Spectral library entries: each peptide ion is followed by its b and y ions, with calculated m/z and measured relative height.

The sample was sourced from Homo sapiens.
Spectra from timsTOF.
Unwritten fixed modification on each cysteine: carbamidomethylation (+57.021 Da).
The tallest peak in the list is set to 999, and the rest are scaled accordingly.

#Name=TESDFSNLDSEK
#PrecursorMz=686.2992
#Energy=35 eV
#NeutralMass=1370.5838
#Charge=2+
                   mz    Relative intensity                   Ion
              363.187                   377                    y3
              433.157                   999                    b4
              478.214                   631                    y4
              580.225                   754                    b5
              591.298                   631                    y5
              705.341                   754                    y6
              792.373                   650                    y7
              939.442                   528                    y8
             1054.469                   198                    y9
             1141.501                   462                   y10
//

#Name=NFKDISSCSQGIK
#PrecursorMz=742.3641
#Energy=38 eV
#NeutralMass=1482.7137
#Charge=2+
                   mz    Relative intensity                   Ion
              317.218                   999                    y3
              390.214                   767                    b3
              505.241                   312                    b4
              532.309                   624                    y5
              618.325                   178                    b5
              692.340                   571                    y6
              866.404                   589                    y8
             1094.515                   910                   y10
             1167.510                   722                   b10
//

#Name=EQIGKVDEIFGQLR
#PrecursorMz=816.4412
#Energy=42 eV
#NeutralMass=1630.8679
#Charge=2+
                   mz    Relative intensity                   Ion
              258.108                   999                    b2
              473.283                   439                    y4
              556.309                   560                    b5
              620.352                   500                    y5
              733.436                   198                    y6
              862.478                   723                    y7
              977.505                   336                    y8
             1076.573                   396                    y9
             1204.668                   525                   y10
             1261.690                   551                   y11
//

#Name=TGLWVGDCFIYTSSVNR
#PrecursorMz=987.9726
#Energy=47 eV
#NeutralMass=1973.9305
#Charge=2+
                   mz    Relative intensity                   Ion
              272.160                   506                    b3
              458.240                   999                    b4
              475.262                   389                    y4
              557.308                   629                    b5
              562.294                   598                    y5
              614.330                   370                    b6
              663.342                   524                    y6
              826.405                   308                    y7
              889.387                   154                    b8
              939.489                   173                    y8
             1086.558                   407                    y9
             1149.540                   530                   b10
             1246.589                   333                   y10
             1361.615                   345                   y11
             1418.637                   395                   y12
             1517.705                   210                   y13
//

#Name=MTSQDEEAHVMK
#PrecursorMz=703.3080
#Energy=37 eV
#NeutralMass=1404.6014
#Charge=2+
                   mz    Relative intensity                   Ion
              514.281                   828                    y4
              585.318                   819                    y5
              714.360                   410                    y6
              843.403                   376                    y7
              958.430                   529                    y8
             1086.488                   999                    y9
             1173.521                   555                   y10
//

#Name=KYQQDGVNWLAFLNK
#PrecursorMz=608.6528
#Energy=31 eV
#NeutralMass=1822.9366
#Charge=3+
                   mz    Relative intensity                   Ion
              374.240                   601                    y3
              420.224                   520                    b3
              521.308                   723                    y4
              548.283                   219                    b4
              560.265                   861                  b9^2
              592.345                   690                    y5
              663.310                   146                    b5
              705.429                   999                    y6
              720.331                   471                    b6
              819.400                   690                    b7
              891.509                    89                    y7
              933.442                   479                    b8
             1005.552                   398                    y8
             1119.522                   187                    b9
//

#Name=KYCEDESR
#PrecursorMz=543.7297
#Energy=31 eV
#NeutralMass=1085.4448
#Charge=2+
                   mz    Relative intensity                   Ion
              262.151                   487                    y2
              391.194                   676                    y3
              506.221                    55                    y4
              635.263                   420                    y5
              696.266                   457                    b5
              795.294                   999                    y6
              825.308                   250                    b6
              958.357                   621                    y7
//

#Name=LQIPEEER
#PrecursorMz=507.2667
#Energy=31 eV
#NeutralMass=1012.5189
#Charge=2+
                   mz    Relative intensity                   Ion
              242.150                   143                    b2
              304.162                   195                    y2
              433.204                   193                    y3
              562.247                   107                    y4
              659.299                   999                    y5
              772.384                   588                    y6
              900.442                    99                    y7
//

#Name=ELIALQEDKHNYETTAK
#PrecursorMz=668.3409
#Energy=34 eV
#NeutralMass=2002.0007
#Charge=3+
                   mz    Relative intensity                   Ion
              243.134                   270                    b2
              356.218                   223                    b3
              420.245                   195                    y4
              427.255                   205                    b4
              482.230                   205                  y8^2
              546.278                   273                  y9^2
              549.288                   382                    y5
              668.312                   220                 y11^2
              712.351                   183                    y6
              732.342                   282                 y12^2
              788.884                   115                 y13^2
              824.402                   999                 y14^2
              826.394                   282                    y7
              880.944                   239                 y15^2
              963.453                   143                    y8
             1040.562                    28                    b9
             1091.548                    37                    y9
             1206.575                   146                   y10
//

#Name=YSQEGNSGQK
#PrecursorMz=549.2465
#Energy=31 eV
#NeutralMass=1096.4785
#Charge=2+
                   mz    Relative intensity                   Ion
              419.225                   508                    y4
              590.289                   999                    y6
              719.332                   440                    y7
              847.390                   830                    y8
              934.422                   432                    y9
//

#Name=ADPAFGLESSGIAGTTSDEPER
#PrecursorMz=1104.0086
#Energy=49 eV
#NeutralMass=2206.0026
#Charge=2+
                   mz    Relative intensity                   Ion
              502.230                   999                    b5
              530.257                   315                    y4
              559.251                   736                    b6
              645.284                   434                    y5
              672.335                   815                    b7
              732.316                   355                    y6
              801.378                   434                    b8
              833.364                   762                    y7
              888.410                   460                    b9
              991.433                   802                    y9
             1032.463                   565                   b11
             1062.470                   789                   y10
             1175.554                   670                   y11
             1319.607                   579                   y13
             1406.639                   421                   y14
//